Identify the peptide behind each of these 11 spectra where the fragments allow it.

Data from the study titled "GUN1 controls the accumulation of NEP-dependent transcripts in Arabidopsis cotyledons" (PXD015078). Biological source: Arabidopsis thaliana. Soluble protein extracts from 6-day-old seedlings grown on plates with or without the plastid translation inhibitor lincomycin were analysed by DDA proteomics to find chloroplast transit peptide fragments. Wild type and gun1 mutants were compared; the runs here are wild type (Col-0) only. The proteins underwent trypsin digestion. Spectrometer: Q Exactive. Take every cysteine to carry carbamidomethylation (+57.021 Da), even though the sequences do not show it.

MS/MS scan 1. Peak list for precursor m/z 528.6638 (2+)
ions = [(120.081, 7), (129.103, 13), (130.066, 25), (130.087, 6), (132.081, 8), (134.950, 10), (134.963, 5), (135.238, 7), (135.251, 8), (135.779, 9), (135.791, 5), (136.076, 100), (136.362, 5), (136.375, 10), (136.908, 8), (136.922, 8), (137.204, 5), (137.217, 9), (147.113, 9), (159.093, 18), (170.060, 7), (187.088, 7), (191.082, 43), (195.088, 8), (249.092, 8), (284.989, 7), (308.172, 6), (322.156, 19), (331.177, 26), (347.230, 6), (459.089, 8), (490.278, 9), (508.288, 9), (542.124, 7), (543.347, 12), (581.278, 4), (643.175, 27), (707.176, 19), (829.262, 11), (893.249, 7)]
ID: unidentified

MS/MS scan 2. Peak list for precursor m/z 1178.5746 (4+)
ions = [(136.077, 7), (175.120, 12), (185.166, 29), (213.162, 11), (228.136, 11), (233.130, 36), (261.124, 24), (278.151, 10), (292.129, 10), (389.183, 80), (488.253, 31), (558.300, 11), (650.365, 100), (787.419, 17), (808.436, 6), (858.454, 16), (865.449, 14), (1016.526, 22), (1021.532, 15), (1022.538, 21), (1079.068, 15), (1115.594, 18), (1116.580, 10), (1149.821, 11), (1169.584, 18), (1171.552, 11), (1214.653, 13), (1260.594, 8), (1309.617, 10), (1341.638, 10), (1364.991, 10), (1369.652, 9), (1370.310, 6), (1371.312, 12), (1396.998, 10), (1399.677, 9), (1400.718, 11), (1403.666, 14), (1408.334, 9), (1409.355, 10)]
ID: not identified

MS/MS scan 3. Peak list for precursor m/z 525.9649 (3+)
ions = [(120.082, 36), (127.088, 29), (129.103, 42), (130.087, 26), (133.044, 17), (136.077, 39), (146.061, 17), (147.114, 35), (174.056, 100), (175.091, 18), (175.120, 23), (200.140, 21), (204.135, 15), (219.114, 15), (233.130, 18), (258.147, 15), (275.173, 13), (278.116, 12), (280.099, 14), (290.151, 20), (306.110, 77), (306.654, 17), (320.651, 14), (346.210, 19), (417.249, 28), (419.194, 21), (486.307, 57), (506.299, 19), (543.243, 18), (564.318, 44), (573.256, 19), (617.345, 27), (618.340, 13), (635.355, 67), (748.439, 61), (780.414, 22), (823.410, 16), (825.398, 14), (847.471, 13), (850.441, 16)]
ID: KCFHLLGITPVYK, 55%; else MVLQM(ox)RGTILAAQK, 20%
Peak annotations for the first candidate: 120.082 (imm(F)), 129.103 (y(1)-H2O), 130.087 (y(1)-NH3), 133.044 (imm(C(cam))), 136.077 (imm(Y)), 147.114 (y(1)), 506.299 (y(4)), 573.256 (b(4))

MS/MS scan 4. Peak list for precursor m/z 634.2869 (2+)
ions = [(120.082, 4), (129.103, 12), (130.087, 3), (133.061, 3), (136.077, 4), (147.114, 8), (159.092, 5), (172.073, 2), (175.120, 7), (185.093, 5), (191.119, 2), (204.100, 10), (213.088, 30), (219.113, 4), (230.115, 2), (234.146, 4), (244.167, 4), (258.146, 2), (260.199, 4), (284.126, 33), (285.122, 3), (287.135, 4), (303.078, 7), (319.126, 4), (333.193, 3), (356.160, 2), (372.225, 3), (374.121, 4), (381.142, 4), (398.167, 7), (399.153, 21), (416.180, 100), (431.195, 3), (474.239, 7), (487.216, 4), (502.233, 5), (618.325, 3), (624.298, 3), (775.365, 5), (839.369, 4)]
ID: none found

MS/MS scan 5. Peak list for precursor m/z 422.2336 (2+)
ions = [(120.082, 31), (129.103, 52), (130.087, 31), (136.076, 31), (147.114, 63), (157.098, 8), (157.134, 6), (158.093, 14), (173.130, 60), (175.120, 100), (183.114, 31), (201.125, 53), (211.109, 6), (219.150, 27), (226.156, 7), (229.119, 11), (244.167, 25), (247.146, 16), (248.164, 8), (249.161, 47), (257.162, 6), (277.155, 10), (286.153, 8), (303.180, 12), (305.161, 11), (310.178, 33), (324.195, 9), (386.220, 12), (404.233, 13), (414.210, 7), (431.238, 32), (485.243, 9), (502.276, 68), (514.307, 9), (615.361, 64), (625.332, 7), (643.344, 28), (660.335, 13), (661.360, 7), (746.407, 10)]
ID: TVEGVNPK, 75%
Peak annotations: 129.103 (y(1)-H2O), 130.087 (y(1)-NH3), 147.114 (y(1)), 173.130 (a(2)), 183.114 (b(2)-H2O), 201.125 (b(2)), 226.156 (y(2)-H2O), 244.167 (y(2)), 514.307 (y(5)), 625.332 (y(6)-H2O), 643.344 (y(6))

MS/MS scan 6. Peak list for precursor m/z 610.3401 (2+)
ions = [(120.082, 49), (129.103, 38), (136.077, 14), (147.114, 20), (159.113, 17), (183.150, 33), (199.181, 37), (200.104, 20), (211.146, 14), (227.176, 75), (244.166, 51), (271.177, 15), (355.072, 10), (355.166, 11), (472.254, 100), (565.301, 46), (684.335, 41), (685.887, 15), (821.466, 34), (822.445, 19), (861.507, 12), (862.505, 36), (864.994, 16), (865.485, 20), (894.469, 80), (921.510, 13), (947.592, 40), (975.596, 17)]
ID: unidentified

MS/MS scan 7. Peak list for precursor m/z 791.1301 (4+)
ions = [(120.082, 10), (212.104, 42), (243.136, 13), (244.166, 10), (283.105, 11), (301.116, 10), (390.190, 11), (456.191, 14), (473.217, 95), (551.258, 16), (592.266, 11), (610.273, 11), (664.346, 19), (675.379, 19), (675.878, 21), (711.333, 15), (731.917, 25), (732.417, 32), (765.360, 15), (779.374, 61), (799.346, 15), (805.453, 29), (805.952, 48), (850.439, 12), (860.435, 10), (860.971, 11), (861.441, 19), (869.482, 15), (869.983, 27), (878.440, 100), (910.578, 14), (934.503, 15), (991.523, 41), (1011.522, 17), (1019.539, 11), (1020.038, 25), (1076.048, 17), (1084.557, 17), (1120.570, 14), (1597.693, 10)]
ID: no peptide assigned

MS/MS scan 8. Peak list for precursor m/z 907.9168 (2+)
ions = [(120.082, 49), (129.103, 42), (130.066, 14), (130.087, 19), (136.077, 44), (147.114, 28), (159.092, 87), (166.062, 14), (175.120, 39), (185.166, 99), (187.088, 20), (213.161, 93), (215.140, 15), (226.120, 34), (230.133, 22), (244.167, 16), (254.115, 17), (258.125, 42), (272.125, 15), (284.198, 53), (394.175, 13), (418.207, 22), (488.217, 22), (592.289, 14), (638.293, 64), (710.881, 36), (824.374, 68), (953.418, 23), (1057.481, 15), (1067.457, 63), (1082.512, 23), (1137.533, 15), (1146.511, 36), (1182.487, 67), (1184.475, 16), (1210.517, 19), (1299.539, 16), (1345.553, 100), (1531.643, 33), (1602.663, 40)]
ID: unknown

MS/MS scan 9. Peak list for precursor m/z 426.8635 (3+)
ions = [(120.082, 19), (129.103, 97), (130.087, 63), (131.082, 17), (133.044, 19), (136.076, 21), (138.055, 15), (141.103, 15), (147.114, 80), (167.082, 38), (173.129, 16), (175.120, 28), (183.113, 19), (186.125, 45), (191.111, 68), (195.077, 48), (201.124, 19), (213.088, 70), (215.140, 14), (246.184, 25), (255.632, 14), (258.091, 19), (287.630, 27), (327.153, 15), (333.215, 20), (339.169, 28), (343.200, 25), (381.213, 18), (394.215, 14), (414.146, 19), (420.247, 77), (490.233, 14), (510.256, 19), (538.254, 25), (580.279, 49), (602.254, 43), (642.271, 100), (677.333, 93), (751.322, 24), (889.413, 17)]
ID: unidentified

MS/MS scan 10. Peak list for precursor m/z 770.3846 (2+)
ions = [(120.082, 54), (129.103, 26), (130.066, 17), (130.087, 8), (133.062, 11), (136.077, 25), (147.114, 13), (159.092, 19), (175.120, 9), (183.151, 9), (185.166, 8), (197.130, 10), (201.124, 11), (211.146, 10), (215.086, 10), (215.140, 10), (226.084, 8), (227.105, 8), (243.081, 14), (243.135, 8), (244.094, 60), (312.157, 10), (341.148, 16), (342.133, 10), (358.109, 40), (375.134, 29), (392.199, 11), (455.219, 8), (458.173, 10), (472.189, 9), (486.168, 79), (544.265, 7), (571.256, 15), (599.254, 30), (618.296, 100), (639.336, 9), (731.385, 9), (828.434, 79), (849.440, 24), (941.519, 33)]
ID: unknown

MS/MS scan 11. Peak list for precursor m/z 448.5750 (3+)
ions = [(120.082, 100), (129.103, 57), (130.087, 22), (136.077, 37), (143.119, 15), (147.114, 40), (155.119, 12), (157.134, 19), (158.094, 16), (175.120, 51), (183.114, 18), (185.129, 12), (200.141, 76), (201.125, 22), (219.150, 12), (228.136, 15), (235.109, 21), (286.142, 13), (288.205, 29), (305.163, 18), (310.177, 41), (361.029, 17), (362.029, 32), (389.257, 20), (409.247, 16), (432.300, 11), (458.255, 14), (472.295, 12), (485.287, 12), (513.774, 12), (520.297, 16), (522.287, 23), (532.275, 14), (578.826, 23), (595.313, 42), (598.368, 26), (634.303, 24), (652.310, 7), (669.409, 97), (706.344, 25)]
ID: KLFMTQGEVYK, 98%
Precursor mass error: +5.7 ppm
Peak annotations: 120.082 (imm(F)), 129.103 (y(1)-H2O), 130.087 (y(1)-NH3), 136.077 (imm(Y)), 147.114 (y(1)), 286.142 (internal-GEV), 310.177 (y(2)), 389.257 (b(3)), 409.247 (y(3)), 520.297 (b(4)), 595.313 (y(5)), 706.344 (y(6)-NH3)